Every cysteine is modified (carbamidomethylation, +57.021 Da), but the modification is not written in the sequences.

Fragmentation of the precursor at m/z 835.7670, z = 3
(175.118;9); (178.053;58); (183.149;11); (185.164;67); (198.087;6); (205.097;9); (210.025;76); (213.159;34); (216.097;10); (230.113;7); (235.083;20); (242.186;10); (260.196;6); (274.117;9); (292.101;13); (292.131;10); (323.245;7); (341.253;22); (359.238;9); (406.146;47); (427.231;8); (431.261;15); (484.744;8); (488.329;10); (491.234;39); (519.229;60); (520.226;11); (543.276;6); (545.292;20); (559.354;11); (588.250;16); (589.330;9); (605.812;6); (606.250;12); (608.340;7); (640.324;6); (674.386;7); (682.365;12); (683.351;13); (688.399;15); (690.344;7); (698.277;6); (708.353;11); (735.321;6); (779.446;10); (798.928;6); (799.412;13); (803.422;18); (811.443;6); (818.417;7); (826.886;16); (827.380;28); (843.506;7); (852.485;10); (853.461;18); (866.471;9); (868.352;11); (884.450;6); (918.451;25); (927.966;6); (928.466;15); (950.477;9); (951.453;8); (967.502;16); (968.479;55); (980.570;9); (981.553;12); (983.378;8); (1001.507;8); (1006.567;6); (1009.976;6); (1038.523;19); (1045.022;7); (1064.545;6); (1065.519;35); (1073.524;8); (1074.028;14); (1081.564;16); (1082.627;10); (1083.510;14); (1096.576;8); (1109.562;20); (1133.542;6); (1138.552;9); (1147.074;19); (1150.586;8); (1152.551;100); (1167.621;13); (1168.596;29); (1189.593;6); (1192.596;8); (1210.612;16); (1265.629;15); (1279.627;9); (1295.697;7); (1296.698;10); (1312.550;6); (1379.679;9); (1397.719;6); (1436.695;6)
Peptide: KLVFGSFSGDATQSLNGLHN[+0.9840]GNLK
How sure: probable, 95%
Modifications: deamidation on N20; Intensity explained: 20%; Backbone bonds with an ion: 14 of 23
Assignments: [(242.186, "b(2)+"), (260.196, "y(2)+"), (323.245, "b(3)-H2O+"), (341.253, "b(3)+"), (427.231, "y(8)++"), (431.261, "y(4)+"), (488.329, "b(4)+"), (605.812, "b(12)++"), (683.351, "y(6)+"), (690.344, "y(13)-NH3++"), (779.446, "b(7)+"), (818.417, "b(16)-NH3++"), (853.461, "y(8)+"), (866.471, "b(8)+"), (928.466, "y(18)-H2O++"), (950.477, "y(9)-NH3+"), (967.502, "y(9)+"), (1038.523, "b(10)+"), (1074.028, "y(21)-H2O++"), (1081.564, "a(11)+"), (1109.562, "b(11)+"), (1150.586, "y(11)-NH3+"), (1167.621, "y(11)+"), (1192.596, "b(12)-H2O+"), (1210.612, "b(12)+"), (1379.679, "y(13)-NH3+")]

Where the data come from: The sample derives from Arabidopsis thaliana. Proteins were subjected to digestion with trypsin.